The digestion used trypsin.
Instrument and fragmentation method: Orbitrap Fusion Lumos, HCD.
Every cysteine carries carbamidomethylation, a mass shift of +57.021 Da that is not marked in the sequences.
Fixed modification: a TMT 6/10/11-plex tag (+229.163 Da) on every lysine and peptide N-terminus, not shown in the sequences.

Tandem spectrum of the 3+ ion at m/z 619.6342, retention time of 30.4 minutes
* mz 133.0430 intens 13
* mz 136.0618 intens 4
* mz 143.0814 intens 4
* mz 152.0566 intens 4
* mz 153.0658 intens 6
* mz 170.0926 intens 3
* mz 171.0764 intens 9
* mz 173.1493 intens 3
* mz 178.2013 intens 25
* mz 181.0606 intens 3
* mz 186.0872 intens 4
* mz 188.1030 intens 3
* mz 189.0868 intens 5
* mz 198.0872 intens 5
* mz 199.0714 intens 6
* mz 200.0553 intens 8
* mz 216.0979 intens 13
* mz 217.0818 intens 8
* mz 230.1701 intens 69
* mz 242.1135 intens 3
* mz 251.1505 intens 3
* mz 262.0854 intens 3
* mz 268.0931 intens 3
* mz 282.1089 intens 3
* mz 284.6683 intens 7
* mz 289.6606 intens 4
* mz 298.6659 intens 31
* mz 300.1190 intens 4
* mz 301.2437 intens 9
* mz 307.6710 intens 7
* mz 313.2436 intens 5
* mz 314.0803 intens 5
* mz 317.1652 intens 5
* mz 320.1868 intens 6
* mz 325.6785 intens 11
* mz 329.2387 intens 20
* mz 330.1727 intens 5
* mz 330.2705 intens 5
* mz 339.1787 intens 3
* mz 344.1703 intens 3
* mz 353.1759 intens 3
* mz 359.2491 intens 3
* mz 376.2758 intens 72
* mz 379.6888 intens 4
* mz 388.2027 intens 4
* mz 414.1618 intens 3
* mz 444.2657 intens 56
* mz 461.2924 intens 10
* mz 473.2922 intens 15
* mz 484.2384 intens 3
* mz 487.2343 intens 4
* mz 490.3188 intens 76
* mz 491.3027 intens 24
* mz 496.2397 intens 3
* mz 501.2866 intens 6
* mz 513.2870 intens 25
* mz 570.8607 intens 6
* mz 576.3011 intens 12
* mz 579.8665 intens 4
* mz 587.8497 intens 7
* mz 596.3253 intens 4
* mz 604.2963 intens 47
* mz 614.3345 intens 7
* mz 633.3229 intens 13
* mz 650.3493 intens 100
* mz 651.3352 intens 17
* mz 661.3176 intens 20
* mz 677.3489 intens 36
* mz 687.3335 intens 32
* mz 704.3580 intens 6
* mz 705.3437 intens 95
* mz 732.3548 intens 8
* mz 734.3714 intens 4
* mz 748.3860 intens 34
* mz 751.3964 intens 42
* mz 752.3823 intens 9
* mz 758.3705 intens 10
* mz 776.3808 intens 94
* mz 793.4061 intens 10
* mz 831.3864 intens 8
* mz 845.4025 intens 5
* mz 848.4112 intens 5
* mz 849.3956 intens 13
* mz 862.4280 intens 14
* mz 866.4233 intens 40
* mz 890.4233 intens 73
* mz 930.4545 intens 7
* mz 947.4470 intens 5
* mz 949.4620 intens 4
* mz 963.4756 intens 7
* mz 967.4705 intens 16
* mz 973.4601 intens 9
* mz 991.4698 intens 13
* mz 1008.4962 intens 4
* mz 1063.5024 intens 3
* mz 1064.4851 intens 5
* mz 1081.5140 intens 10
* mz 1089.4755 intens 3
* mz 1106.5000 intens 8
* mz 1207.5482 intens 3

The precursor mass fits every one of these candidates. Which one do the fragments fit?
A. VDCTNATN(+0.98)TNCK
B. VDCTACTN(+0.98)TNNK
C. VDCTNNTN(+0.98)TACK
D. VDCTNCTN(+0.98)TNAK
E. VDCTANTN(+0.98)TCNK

E, sequence VDCTANTN(+0.98)TCNK.

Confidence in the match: 99%
Peak identities:
| m/z | ion |
|---|---|
| 376.2758 | y1 |
| 490.3188 | y2 |
| 650.3493 | y3 |
| 325.6785 | y3^2+ |
| 751.3964 | y4 |
| 866.4233 | y5 |
| 967.4705 | y6 |
| 484.2384 | y6^2+ |
| 1081.5140 | y7 |
| 329.2387 | b1 |
| 444.2657 | b2 |
| 604.2963 | b3 |
| 705.3437 | b4 |
| 776.3808 | b5 |
| 890.4233 | b6 |
| 991.4698 | b7 |
| 1106.5000 | b8 |
| 1207.5482 | b9 |
| 359.2491 | y1-NH3 |
| 473.2922 | y2-NH3 |
| 633.3229 | y3-NH3 |
| 317.1652 | y3-NH3^2+ |
| 734.3714 | y4-NH3 |
| 848.4112 | y5-H2O |
| 849.3956 | y5-NH3 |
| 949.4620 | y6-H2O |
| 1063.5024 | y7-H2O |
| 1064.4851 | y7-NH3 |
| 687.3335 | b4-H2O |
| 758.3705 | b5-H2O |
| 973.4601 | b7-H2O |
| 1089.4755 | b8-NH3 |
| 301.2437 | a1 |
| 576.3011 | a3 |
| 677.3489 | a4 |
| 748.3860 | a5 |
| 862.4280 | a6 |
| 963.4756 | a7 |
| 186.0872 | internal AN |
| 188.1030 | internal NT-CO |
| 189.0868 | internal TN(+0.98)-CO |
| 198.0872 | internal NT-H2O |
| 199.0714 | internal TN(+0.98)-H2O |
| 216.0979 | internal NT |
| 217.0818 | internal TN(+0.98) |
| 262.0854 | internal CT |
| 133.0430 | C(cam) immonium |
| 230.1701 | whole tag |